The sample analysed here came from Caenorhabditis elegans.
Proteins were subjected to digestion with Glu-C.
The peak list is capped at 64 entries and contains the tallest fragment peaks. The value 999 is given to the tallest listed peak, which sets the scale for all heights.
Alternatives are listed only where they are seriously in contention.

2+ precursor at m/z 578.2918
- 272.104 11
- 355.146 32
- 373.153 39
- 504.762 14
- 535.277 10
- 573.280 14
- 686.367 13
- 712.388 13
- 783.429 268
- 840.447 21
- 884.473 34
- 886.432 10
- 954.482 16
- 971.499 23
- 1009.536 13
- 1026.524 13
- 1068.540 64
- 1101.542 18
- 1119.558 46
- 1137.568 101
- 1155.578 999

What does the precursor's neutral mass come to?
Neutral mass: 1154.569 Da; formula: (m/z − 1.00728) × 2.

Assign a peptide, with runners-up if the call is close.
SPSTPLEKPAE
How sure: almost certain
Other possibilities: n/a

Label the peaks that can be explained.
b10^2 504.76, y5 573.28, y6 686.37, y7 783.43, b8 840.45, y8 884.47, y9-NH3 954.48, y9 971.50, y10 1068.54, prec 1155.58

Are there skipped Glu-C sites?
Total missed: 1 (after E7).